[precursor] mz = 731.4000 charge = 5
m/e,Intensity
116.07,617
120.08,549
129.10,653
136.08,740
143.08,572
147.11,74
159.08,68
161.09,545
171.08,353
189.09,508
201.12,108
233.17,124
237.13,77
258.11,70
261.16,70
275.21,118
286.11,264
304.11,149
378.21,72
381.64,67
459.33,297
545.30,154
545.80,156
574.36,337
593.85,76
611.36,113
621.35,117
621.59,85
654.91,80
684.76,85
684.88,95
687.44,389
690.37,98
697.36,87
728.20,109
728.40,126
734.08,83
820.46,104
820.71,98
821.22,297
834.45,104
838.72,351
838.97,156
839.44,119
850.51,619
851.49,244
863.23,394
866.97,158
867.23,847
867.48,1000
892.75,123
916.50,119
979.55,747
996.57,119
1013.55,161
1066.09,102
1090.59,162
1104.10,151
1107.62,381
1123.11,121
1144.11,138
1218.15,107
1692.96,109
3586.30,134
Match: STDAYELKIANKLFGEKTYLFLQEYLDAIKK
Probability: 90%
Close rivals: none found
PTMs: none
Chemical formula: C171H266N38O50
Mass error: +5.4 ppm
Intensity explained: 49%
Protein match: Serpin B3 (SERPINB3, P29508)
Protein positions: 95-125
Protein's organism: Homo sapiens
Observed mass: 3651.964 Da
Order not shown by the fragments: S1-T2, A4-L22, A28-I29
Assigned peaks:
y1: 147.11
y2: 275.21
y4: 459.33
y5: 574.36
y6: 687.44
y7: 850.51
y8: 979.55
y9: 1107.62
b2: 189.09
b3: 304.11
y1-H2O: 129.10
y9-NH3: 1090.59
y9-H2O++: 545.30
y9-NH3++: 545.80
b2-H2O: 171.08
b3-H2O: 286.11
a2: 161.09
LF-CO internal: 233.17
QE internal: 258.11
LF internal: 261.16
TYL internal: 378.21
imm(F): 120.08
imm(Y): 136.08

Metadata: Taxon: Homo sapiens. Peptides were generated by digestion with trypsin. Spectra were acquired by HCD fragmentation.